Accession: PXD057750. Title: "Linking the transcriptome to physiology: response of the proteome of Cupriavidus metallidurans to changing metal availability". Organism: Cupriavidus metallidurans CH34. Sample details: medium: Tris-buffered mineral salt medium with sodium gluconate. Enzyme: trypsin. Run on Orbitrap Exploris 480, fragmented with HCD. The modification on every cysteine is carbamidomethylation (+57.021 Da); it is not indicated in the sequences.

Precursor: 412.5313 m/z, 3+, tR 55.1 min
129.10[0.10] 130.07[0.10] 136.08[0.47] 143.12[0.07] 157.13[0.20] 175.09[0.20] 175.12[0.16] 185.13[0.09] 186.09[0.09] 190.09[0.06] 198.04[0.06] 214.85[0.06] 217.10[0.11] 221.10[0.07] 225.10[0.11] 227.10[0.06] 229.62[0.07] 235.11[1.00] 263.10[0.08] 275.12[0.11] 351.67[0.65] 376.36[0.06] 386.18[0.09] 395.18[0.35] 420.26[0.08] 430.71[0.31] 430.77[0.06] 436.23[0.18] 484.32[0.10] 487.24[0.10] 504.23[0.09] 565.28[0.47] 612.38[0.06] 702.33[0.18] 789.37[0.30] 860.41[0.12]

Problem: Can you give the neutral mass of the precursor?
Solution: With 1.00728 as the proton mass, (m/z − 1.00728) × 3 = 1234.572 Da.

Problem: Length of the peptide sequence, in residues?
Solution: The peptide is 10 residues long.

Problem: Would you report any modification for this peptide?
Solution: Nope.

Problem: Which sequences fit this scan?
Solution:
#1 DFLASHENFR	0.99

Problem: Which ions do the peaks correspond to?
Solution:
175.12	y1
436.23	y3
565.28	y4
702.33	y5
351.67	y5^2
789.37	y6
395.18	y6^2
860.41	y7
430.71	y7^2
487.24	y8^2
263.10	b2
386.18	y6-H2O^2
235.11	a2
157.13	internal-LA-CO
185.13	internal-LA
225.10	internal-SH

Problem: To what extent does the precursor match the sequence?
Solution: A theoretical m/z of 412.5316 puts the error at -0.8 ppm.

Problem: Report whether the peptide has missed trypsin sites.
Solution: No site was missed.

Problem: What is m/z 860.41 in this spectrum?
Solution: The peak at m/z 860.41 comes from y7, that is, the last 7 residues (ASHENFR), charge 1+.

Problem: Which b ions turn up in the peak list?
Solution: b2.